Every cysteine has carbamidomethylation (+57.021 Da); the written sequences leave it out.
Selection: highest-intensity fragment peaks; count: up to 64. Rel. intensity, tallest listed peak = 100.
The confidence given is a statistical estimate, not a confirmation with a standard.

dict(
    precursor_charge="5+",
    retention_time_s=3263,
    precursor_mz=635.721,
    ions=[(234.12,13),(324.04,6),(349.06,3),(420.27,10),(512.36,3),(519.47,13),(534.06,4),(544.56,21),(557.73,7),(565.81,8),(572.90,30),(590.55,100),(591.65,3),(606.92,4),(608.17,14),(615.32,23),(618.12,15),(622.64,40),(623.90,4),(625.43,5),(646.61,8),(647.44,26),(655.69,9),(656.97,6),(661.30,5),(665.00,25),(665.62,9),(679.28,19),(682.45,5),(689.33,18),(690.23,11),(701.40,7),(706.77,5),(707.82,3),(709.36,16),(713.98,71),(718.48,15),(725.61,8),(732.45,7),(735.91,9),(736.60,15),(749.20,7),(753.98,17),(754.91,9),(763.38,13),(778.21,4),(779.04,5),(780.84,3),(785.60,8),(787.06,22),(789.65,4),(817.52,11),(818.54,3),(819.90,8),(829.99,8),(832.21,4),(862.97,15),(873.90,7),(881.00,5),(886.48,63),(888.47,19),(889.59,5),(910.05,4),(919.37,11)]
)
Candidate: YCVEHPNCPAELVKPIHELAVQAVAN(deam)SK
Est. probability: 0.95
Also possible: none in contention
Formula: C139H220N38O43S2 | Calculated monoisotopic mass: 3173.5638 Da | Explained intensity: 42% | Measured neutral mass: 3173.569 Da | Residues whose order the peaks leave open: Y1-C2, V3-H5, P6-E11, K14-L19, A25-N26, S27-K28
Identified fragments: 234.12 -> y2, 324.04 -> b2, 420.27 -> y4, 519.47 -> y5, 590.55 -> y6, 591.65 -> y6 M+1, 679.28 -> b11(2+), 689.33 -> b5, 701.40 -> y7-NH3, 718.48 -> y7, 735.91 -> b12(2+), 763.38 -> b19(3+), 785.60 -> b13(2+), 787.06 -> b20(3+), 817.52 -> y8, 818.54 -> y8 M+1, 886.48 -> b23(3+), 888.47 -> y9, 889.59 -> y9 M+1, 919.37 -> b24(3+)

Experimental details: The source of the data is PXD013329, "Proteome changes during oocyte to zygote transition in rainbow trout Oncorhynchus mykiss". Sample species: Oncorhynchus mykiss. Eggs bead-pulverized in 1% SDS; 100 µg protein run briefly into SDS-PAGE, lanes cut, reduced, alkylated, trypsin in-gel digested; nanoLC C18 60 min gradient, Orbitrap top-4 data-dependent acquisition. Recorded for this sample: material: egg; extract: 1% SDS lysate, in-gel trypsin digest. Digest: trypsin. Fragmentation by CID; spectra measured on LTQ Orbitrap Elite. Expect fragment mass errors of up to 0.5 m/z.